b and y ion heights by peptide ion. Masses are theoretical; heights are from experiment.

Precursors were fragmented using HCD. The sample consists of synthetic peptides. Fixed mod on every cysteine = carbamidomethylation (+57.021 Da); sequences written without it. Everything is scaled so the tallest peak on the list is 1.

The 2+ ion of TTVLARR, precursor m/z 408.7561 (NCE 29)
[175.119 1.00] (y1)
[203.103 0.64] (b2)
[307.708 0.41] (y5²⁺)
[358.232 0.64] (y6²⁺)
[402.257 0.34] (y3)
[515.341 0.56] (y4)
[614.410 0.23] (y5)

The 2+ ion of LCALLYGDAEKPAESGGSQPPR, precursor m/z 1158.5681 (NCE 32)
[175.119 0.06] (y1)
[274.122 0.16] (b2)
[345.159 0.71] (b3)
[369.224 0.19] (y3)
[458.243 0.48] (b4)
[497.283 0.05] (y4)
[571.327 0.17] (b5)
[584.315 0.06] (y5)
[641.337 0.05] (y6)
[705.852 0.05] (y14²⁺)
[785.390 0.13] (y8)
[791.876 0.08] (y16²⁺)
[873.408 0.09] (y17²⁺)
[914.433 0.06] (y9)
[929.950 0.11] (y18²⁺)
[974.459 0.24] (b19²⁺)
[986.492 0.08] (y19²⁺)
[1022.011 0.09] (y20²⁺)
[1082.522 1.00] (y11)
[1210.617 0.25] (y12)
[1234.614 0.06] (b11)
[1339.660 0.13] (y13)
[1410.697 0.17] (y14)
[1525.724 0.10] (y15)
[1582.746 0.34] (y16)
[1745.809 0.31] (y17)
[1858.893 0.11] (y18)

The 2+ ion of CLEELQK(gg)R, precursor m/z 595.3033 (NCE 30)
[175.119 0.11] (y1)
[274.122 0.31] (b2)
[403.165 0.21] (b3)
[417.257 0.10] (y2)
[458.746 0.01] (y6²⁺)
[515.288 0.03] (y7²⁺)
[532.207 0.12] (b4)
[545.315 0.28] (y3)
[645.291 0.02] (b5)
[658.399 0.30] (y4)
[787.442 0.43] (y5)
[916.485 1.00] (y6)
[1029.569 0.07] (y7)

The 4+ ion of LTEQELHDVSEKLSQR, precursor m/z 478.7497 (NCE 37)
[175.119 0.25] (y1)
[215.139 0.20] (b2)
[252.150 0.04] (y4²⁺)
[303.178 0.10] (y2)
[316.198 0.12] (y5²⁺)
[380.719 0.03] (y6²⁺)
[390.210 0.94] (y3)
[400.211 0.09] (y10³⁺)
[424.235 0.17] (y7²⁺)
[437.905 0.03] (y11³⁺)
[472.240 0.01] (b4)
[473.769 0.15] (y8²⁺)
[503.294 1.00] (y4)
[508.263 0.02] (b13³⁺)
[531.283 0.18] (y9²⁺)
[599.812 0.72] (y10²⁺)
[600.302 0.44] (y15³⁺)
[631.389 0.38] (y5)
[656.354 0.18] (y11²⁺)
[720.876 0.13] (y12²⁺)
[760.431 0.16] (y6)
[784.905 0.06] (y13²⁺)
[847.463 0.42] (y7)
[946.532 0.26] (y8)
[1061.559 0.38] (y9)
[1198.617 0.09] (y10)
[1311.702 0.02] (y11)

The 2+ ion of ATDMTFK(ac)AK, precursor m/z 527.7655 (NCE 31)
[147.113 0.05] (y1)
[173.092 0.31] (b2)
[218.150 0.10] (y2)
[288.119 0.28] (b3)
[318.689 0.01] (y5²⁺)
[384.210 0.03] (y6²⁺)
[388.255 0.27] (y3)
[419.159 0.01] (b4)
[492.247 0.02] (y8²⁺)
[520.207 0.01] (b5)
[535.324 0.41] (y4)
[636.372 0.73] (y5)
[767.412 0.47] (y6)
[882.439 1.00] (y7)
[983.487 0.08] (y8)

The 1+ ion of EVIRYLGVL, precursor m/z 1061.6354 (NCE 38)
[229.118 1.00] (b2)
[342.202 0.22] (b3)
[498.303 0.90] (b4)
[661.367 0.23] (b5)
[720.440 0.23] (y6)
[774.451 0.09] (b6)
[831.472 0.31] (b7)
[833.524 0.09] (y7)
[930.541 0.41] (b8)
[932.593 0.32] (y8)

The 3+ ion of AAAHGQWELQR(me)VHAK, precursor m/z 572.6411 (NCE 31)
[143.081 0.20] (b2)
[147.113 0.15] (y1)
[214.119 0.04] (b3)
[218.150 0.19] (y2)
[351.178 0.16] (b4)
[355.209 0.08] (y3)
[361.672 0.03] (b7²⁺)
[408.199 0.04] (b5)
[426.193 0.07] (b8²⁺)
[433.272 0.08] (y7²⁺)
[454.277 0.03] (y4)
[497.793 0.02] (y8²⁺)
[536.258 0.06] (b6)
[590.833 0.09] (y9²⁺)
[624.394 0.03] (y5)
[631.823 0.13] (b11²⁺)
[654.862 0.06] (y10²⁺)
[681.357 0.21] (b12²⁺)
[683.373 1.00] (y11²⁺)
[722.337 0.14] (b7)
[749.887 0.27] (b13²⁺)
[751.902 0.45] (y12²⁺)
[785.405 0.15] (b14²⁺)
[787.421 0.25] (y13²⁺)
[822.940 0.04] (y14²⁺)
[851.379 0.12] (b8)
[865.537 0.07] (y7)
[994.579 0.03] (y8)
[1180.659 0.03] (y9)
[1365.739 0.01] (y11)

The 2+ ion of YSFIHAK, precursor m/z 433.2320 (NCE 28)
[147.113 0.08] (y1)
[218.150 0.10] (y2)
[251.103 0.22] (b2)
[308.184 0.06] (y5²⁺)
[351.700 0.06] (y6²⁺)
[355.209 0.38] (y3)
[398.171 0.01] (b3)
[468.293 0.22] (y4)
[615.361 0.64] (y5)
[648.314 0.02] (b5)
[702.393 1.00] (y6)
[719.351 0.01] (b6)

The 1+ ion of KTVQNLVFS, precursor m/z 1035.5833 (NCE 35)
[230.150 0.21] (b2)
[253.118 0.11] (y2)
[329.218 0.26] (b3)
[457.277 0.57] (b4)
[571.320 0.43] (b5)
[684.404 1.00] (b6)
[707.372 0.04] (y6)
[783.472 1.00] (b7)
[806.441 0.02] (y7)
[930.541 0.27] (b8)

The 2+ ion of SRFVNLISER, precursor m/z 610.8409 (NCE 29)
[175.119 1.00] (y1)
[244.140 0.26] (b2)
[304.162 0.06] (y2)
[359.206 0.05] (b6²⁺)
[391.194 0.24] (y3)
[459.264 0.02] (b8²⁺)
[489.274 0.02] (y8²⁺)
[490.277 0.03] (b4)
[504.278 0.18] (y4)
[604.320 0.14] (b5)
[617.362 0.17] (y5)
[717.404 0.27] (b6)
[731.405 0.40] (y6)
[830.488 0.64] (b7)
[917.520 0.12] (b8)
[977.541 0.64] (y8)
[1046.563 0.59] (b9)

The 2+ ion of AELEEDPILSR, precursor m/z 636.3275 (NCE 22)
[175.119 0.04] (y1)
[201.087 0.66] (b2)
[262.151 0.19] (y2)
[314.171 0.34] (b3)
[375.235 0.13] (y3)
[415.224 0.08] (y7²⁺)
[443.214 0.26] (b4)
[479.746 0.03] (y8²⁺)
[488.319 0.02] (y4)
[536.288 1.00] (y9²⁺)
[572.256 0.13] (b5)
[585.372 0.60] (y5)
[600.809 0.05] (y10²⁺)
[687.283 0.17] (b6)
[700.399 0.42] (y6)
[829.441 0.69] (y7)
[897.420 0.05] (b8)
[958.484 0.59] (y8)
[1010.504 0.06] (b9)
[1071.568 0.39] (y9)
[1097.536 0.01] (b10)